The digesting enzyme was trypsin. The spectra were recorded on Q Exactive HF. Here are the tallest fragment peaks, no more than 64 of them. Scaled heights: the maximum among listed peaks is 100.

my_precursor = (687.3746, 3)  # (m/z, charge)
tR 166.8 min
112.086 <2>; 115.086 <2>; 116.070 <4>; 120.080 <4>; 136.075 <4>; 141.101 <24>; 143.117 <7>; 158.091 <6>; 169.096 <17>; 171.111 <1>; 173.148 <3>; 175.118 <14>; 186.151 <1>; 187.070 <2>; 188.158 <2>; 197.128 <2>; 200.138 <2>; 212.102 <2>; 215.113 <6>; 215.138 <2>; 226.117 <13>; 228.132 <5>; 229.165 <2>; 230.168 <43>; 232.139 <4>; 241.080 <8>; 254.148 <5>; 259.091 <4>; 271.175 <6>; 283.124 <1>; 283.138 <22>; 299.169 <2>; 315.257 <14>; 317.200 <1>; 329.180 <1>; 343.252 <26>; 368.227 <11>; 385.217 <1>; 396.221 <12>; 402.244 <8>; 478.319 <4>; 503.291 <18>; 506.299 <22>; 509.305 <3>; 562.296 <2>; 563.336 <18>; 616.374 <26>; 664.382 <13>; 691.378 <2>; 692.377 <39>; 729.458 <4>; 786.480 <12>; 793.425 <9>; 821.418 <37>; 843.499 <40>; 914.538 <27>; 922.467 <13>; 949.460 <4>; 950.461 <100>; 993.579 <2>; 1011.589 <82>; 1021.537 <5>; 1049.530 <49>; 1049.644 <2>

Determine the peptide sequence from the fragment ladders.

The precursor sits at m/z 687.3746 with charge 3+, so the neutral mass is 2059.102 Da.

Here is the y series, read from the C-terminus and starting from water plus a proton (19.018):
y1 175.118: +156.100 = R
y2 232.139: +57.021 = G
y4 402.244: +170.105 = a gap that fits A + V, or G + L/I (order open)
y5 503.291: +101.047 = T
y6 616.374: +113.083 = L/I
y7 729.458: +113.084 = L/I
y8 786.480: +57.022 = G
y9 843.499: +57.019 = G
y10 914.538: +71.039 = A
y11 1011.589: +97.051 = P
From the last y ion to the intact peptide (MH+): 1048.52 = a gap, not read here

b series, N-terminal residue first, counted from a proton (1.007):
b1 343.252: +342.245 = L/I with the terminal +229.16
b3 563.336: +220.084 = a gap that fits G + Y (order open)
b4 692.377: +129.041 = E
b5 821.418: +129.041 = E
b6 950.461: +129.043 = E
b7 1049.530: +99.069 = V

What the steps support is (+229.16)-L(220.084 Da)EEEVPAGGLLT(170.105 Da)GR; they leave the rest open. L stands for leucine or isoleucine, which have the same mass.

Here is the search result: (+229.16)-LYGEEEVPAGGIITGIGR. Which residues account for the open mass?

220.084 Da is YG, whose residues add up to 220.085.
170.105 Da is GI, whose residues add up to 170.106.
Total: 2059.115 Da calculated, 2059.102 Da from the precursor.

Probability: 99%
Fragment assignments: 112.086 -> imm. R-NH3; 136.075 -> imm. Y; 141.101 -> internal PA-CO; 143.117 -> internal GI-CO; 158.091 -> y1-NH3; 169.096 -> internal PA; 171.111 -> internal GI; 175.118 -> y1; 187.070 -> internal GE; 197.128 -> internal VP; 215.113 -> y2-NH3; 215.138 -> internal IT; 226.117 -> internal PAG; 228.132 -> internal GGI; 230.168 -> cleaved tag; 232.139 -> y2; 241.080 -> internal EE-H2O; 259.091 -> internal EE; 283.138 -> internal PAGG; 299.169 -> internal AGGI; 315.257 -> a1; 329.180 -> internal TGIG; 343.252 -> b1; 385.217 -> y4-NH3; 396.221 -> internal PAGGI; 402.244 -> y4; 478.319 -> a2; 503.291 -> y5; 506.299 -> y11^2+; 509.305 -> internal PAGGII; 563.336 -> b3; 616.374 -> y6; 664.382 -> a4; 692.377 -> b4; 729.458 -> y7; 786.480 -> y8; 793.425 -> a5; 821.418 -> b5; 843.499 -> y9; 914.538 -> y10; 922.467 -> a6; 950.461 -> b6; 993.579 -> y11-H2O; 1011.589 -> y11; 1021.537 -> a7; 1049.530 -> b7